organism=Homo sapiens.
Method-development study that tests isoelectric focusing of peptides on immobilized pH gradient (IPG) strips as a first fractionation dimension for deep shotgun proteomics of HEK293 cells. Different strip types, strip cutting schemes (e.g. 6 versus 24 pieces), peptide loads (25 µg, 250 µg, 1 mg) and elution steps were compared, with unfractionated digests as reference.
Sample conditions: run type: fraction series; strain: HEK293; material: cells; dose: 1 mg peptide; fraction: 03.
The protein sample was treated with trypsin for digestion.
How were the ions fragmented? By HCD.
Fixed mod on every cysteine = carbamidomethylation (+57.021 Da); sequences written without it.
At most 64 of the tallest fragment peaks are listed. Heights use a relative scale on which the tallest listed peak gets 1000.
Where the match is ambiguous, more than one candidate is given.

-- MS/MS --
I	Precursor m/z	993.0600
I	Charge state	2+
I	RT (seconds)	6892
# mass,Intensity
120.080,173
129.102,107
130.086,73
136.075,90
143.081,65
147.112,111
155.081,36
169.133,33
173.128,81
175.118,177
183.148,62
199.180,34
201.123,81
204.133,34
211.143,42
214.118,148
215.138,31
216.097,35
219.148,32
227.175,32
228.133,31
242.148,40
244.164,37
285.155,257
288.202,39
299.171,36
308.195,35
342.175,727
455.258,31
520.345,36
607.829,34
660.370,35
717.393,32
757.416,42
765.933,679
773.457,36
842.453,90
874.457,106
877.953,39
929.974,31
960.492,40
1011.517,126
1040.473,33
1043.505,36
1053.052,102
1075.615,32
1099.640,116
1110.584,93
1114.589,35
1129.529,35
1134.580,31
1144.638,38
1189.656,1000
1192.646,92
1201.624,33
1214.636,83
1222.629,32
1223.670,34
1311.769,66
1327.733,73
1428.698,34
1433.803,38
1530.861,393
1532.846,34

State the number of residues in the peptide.
20 amino acid residues.

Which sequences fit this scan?
[Carbamyl]-VAAGLPPILVHTDAAQALGK
How sure: secure, 99%

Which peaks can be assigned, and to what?
y1 at 147.112, y2 at 204.133, y9 at 874.457, y10 at 1011.517, y11 at 1110.584, y12 at 1223.670, y14 at 1433.803, y15 at 1530.861, y15^2 at 765.933, b1 at 143.081, b2 at 214.118, b3 at 285.155, b4 at 342.175, b5 at 455.258, b13 at 1327.733, y1-H2O at 129.102, y1-NH3 at 130.086, y13-NH3^2 at 660.370, y15-NH3^2 at 757.416, int LP-CO at 183.148, int IL-CO at 199.180, int LP at 211.143, int IL at 227.175, int AGL at 242.148, int LPP at 308.195, int PPILV at 520.345

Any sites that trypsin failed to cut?
Missed sites: 0.

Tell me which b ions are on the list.
b1, b2, b3, b4, b5 and b13.